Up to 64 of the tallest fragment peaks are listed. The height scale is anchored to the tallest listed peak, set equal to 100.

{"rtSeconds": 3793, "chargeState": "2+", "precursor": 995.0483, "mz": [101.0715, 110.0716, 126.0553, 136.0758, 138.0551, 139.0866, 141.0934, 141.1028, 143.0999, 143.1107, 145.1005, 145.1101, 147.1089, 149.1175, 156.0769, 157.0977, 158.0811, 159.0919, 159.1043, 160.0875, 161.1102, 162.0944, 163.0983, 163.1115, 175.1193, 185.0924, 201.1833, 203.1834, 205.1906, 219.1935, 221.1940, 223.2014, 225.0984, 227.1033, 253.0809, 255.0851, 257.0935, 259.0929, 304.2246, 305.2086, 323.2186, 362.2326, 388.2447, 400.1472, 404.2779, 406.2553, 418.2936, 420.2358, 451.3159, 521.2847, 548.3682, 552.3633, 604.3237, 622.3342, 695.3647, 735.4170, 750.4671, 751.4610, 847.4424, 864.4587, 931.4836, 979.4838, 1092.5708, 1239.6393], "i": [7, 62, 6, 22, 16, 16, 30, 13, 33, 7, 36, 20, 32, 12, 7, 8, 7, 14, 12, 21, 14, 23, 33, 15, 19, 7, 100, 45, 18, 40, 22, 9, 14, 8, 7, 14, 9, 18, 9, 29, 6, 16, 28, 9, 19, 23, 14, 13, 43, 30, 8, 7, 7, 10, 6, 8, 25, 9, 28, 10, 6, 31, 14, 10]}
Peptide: (+304.21)-TDTLEDLFPTTK(+304.21) (near certain)
Modified residues: an iTRAQ 8-plex tag on the N-terminus and an iTRAQ 8-plex tag on K12
Mass error: -5.4 ppm
Share of listed intensity explained: 18%
Source protein: X-ray repair cross-complementing protein 5 (XRCC5, P13010)
Residues whose order the peaks leave open: P9-T10
Fragment assignments:
y1	451.3159
b6	979.4838
b2	521.2847
y4	750.4671
b1	406.2553
b7	1092.5708
b5	864.4587
b8	1239.6393
b3	622.3342
b4	735.4170
b3-H2O	604.3237
y2	552.3633

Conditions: The sample under study is from Homo sapiens. The sample: material: uterosacral ligament connective tissue. The protease used was trypsin. Recorded on Q Exactive.